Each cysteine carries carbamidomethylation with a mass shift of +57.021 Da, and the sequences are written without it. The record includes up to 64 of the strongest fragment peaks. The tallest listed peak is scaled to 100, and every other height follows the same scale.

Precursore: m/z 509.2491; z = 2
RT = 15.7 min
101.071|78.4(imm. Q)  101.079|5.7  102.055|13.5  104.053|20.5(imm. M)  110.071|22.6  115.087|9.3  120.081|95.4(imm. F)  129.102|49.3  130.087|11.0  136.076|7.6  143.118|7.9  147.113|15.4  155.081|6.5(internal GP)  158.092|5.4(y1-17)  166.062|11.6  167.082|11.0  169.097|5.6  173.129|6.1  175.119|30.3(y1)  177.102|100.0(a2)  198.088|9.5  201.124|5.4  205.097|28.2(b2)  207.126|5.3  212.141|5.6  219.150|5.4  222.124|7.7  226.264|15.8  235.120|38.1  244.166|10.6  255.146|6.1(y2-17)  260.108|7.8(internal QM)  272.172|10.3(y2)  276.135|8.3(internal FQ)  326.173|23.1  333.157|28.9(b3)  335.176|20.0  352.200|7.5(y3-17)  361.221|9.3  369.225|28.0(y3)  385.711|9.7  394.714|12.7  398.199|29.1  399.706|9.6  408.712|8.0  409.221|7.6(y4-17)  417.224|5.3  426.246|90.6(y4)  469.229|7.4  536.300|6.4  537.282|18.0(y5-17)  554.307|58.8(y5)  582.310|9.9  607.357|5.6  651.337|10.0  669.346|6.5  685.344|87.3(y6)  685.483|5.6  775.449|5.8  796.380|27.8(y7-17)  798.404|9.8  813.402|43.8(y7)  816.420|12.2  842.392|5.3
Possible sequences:
* GFQMQGPPR [confident, 99%]
Precursor mass error: -2.5 ppm | Share of listed intensity explained: 62% | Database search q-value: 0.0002 | Protein match: Matrix metalloproteinase-20 (MMP20, O60882) | Location: 372-380 | Protein's organism: Homo sapiens | Observed mass: 1016.484 Da

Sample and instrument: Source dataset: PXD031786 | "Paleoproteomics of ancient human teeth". Sample species: Homo sapiens. The peptides come from proteins digested with trypsin. Source instrument: Orbitrap Exploris 480.